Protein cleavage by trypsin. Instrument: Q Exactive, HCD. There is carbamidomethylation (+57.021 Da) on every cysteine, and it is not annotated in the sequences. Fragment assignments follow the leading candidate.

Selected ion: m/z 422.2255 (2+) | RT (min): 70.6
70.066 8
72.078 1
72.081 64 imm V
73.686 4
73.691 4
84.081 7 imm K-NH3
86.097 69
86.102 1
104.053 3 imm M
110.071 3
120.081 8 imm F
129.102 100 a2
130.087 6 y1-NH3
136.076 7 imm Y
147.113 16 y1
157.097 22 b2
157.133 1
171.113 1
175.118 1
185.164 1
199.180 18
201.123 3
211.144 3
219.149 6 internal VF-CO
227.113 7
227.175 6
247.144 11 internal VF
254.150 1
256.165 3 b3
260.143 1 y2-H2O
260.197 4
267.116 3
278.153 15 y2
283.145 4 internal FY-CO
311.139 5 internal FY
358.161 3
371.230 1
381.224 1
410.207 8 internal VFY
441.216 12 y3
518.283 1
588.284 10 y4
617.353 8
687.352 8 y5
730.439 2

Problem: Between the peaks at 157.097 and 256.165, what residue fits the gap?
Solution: The step is 99.068; valine (V) has residue mass 99.068 and matches it.

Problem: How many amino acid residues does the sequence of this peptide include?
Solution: Length: 7 residues.

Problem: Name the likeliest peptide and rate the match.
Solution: GVVFYMK [0.99]